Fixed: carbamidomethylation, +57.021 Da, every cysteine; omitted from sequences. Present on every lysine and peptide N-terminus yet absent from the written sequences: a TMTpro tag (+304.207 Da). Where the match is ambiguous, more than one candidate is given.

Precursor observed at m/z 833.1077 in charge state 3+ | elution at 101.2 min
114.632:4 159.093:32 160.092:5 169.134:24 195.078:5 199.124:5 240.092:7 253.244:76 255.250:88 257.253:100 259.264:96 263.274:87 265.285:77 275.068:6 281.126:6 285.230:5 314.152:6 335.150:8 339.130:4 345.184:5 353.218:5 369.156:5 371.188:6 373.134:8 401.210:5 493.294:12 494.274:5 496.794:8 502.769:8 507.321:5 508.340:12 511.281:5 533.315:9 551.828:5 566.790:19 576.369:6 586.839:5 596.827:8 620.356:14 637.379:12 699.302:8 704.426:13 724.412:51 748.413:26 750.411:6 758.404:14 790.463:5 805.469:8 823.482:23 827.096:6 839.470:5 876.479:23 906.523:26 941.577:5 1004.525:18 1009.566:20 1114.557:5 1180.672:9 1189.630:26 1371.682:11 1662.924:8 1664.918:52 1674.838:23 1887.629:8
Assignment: DSIQQQQGEAVWVSEGK
Reliability: 0.99
PTMs: only the fixed ones | Chemical formula: C96[13C]14H175N25[15N]4O36 | Monoisotopic mass: 2496.3106 Da | Error: -3.7 ppm | Measured neutral mass: 2496.301 Da
Fragment ions: imm W at 159.093 | y2 at 508.340 | b3 at 620.356 | y3 at 637.379 | y4 at 724.412 | b4 at 748.413 | y5-H2O at 805.469 | y5 at 823.482 | p-H2O 3+ at 827.096 | b5 at 876.479 | b6 at 1004.525 | y6 at 1009.566 | b8 at 1189.630 | b10-H2O at 1371.682 | b12 at 1674.838

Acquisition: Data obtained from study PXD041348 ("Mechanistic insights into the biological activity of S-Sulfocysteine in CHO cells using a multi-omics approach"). The sample was taken from Cricetulus griseus. Experimental condition: run type: fraction series; strain: CHO-K1 GS; material: cells; extract: tryptic peptides, high pH reversed-phase fraction; fraction: fraction 2. Cleavage enzyme: trypsin. What were the spectra measured on? timsTOF Pro.